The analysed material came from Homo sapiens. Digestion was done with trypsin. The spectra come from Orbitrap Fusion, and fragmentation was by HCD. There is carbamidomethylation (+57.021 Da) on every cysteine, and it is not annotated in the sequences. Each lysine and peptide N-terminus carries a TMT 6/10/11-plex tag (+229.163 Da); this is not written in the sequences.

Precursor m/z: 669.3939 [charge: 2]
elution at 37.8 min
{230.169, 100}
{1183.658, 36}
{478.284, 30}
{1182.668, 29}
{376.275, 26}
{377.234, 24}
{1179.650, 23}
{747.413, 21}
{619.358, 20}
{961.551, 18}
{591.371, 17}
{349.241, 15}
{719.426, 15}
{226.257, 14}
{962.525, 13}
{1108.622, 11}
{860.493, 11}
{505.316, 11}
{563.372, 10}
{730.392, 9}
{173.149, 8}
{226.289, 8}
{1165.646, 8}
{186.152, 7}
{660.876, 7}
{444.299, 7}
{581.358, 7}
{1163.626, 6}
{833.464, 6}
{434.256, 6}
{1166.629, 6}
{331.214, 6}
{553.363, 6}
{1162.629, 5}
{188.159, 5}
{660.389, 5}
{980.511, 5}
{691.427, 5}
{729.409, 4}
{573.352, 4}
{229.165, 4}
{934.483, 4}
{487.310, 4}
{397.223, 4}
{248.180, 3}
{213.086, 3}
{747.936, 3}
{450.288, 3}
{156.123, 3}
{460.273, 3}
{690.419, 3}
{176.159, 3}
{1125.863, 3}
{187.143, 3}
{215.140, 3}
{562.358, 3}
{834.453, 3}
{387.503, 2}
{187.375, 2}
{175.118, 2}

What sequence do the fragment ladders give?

The precursor has m/z 669.3939 and charge 2+, which gives a neutral mass of 1336.773 Da.

y ions: C-terminus first, starting mass water plus a proton (19.018):
y1 376.275: +357.257 = K(+229.16)
y2 505.316: +129.041 = E
y3 619.358: +114.042 = N
y4 747.413: +128.055 = Q
y5 860.493: +113.080 = L/I
y6 961.551: +101.058 = T
Gap from the last y ion to MH+: 376.23 = F with the terminal +229.16

b ladder, read from the N-terminal end, beginning with a proton (1.007):
b1 377.234: +376.227 = F with the terminal +229.16
b2 478.284: +101.050 = T
b3 591.371: +113.087 = L/I
b4 719.426: +128.055 = Q
b5 833.464: +114.038 = N
b6 962.525: +129.061 = E
Last b -> MH+ - H2O (whole peptide): 357.24 = K(+229.16)

Calculated mass 1336.776 Da; matched peptide FTIQNEK. Note that the steps do not separate L from I.

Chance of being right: 0.99
What each peak is: 187.14 internal-TI-28; 215.14 internal-TI; 230.17 tag ion; 349.24 a1; 376.28 y1; 377.23 b1; 450.29 a2; 460.27 b2-18; 478.28 b2; 487.31 y2-18; 505.32 y2; 563.37 a3; 573.35 b3-18; 591.37 b3; 619.36 y3; 660.39 precursor-18^2; 660.88 precursor-17^2; 691.43 a4; 719.43 b4; 729.41 y4-18; 730.39 y4-17; 747.41 y4; 833.46 b5; 860.49 y5; 961.55 y6; 962.53 b6